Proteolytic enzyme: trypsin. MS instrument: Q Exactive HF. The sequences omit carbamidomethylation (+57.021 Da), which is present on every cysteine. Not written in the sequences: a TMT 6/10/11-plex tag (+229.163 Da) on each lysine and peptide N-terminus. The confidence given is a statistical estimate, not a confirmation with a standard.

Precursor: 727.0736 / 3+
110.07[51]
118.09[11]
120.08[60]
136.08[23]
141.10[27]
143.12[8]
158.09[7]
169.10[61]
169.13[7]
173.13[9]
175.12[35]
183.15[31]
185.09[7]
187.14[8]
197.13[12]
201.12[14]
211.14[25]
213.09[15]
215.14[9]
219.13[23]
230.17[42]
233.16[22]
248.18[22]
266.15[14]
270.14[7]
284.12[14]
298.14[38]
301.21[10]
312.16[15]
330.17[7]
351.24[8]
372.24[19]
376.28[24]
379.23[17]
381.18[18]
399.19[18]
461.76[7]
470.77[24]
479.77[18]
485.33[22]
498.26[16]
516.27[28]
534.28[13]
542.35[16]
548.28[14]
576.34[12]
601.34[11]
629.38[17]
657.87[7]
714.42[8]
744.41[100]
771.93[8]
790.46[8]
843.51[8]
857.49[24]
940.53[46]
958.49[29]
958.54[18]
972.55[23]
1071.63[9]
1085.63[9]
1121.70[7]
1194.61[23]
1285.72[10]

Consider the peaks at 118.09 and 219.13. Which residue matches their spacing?
Observed difference: 101.04. Matching residue: threonine (T). Residue mass: 101.05.

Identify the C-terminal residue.
V, valine.

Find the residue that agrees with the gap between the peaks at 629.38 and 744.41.
The interval measures 115.03 and matches aspartate (D), residue mass 115.03.

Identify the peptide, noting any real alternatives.
AALGSDLTLVDPAPLPAETV (prob. 99%)

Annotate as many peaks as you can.
118.09 y(1)+
201.12 y(2)-H2O+
219.13 y(2)+
230.17 cleaved tag
266.15 int PAP
284.12 int DPA
298.14 int PAE
301.21 b(1)+
312.16 int VDP
330.17 y(3)-H2O+
372.24 b(2)+
379.23 int PAPL
381.18 int DPAP
399.19 int PAET
485.33 b(3)+
498.26 y(5)-H2O+
516.27 y(5)+
542.35 b(4)+
629.38 b(5)+
744.41 b(6)+
857.49 b(7)+
940.53 b(8)-H2O+
958.54 b(8)+
1071.63 b(9)+
1285.72 b(11)+
Apparently also in the isolation window: EIELEDHIENTGVALIR, 3+, precursor 727.40. Ions: y(1)+ 175.12, b(3)+ 601.34, b(4)+ 714.42, y(8)+ 843.51, b(6)+ 958.49, y(9)+ 972.55, y(10)+ 1085.63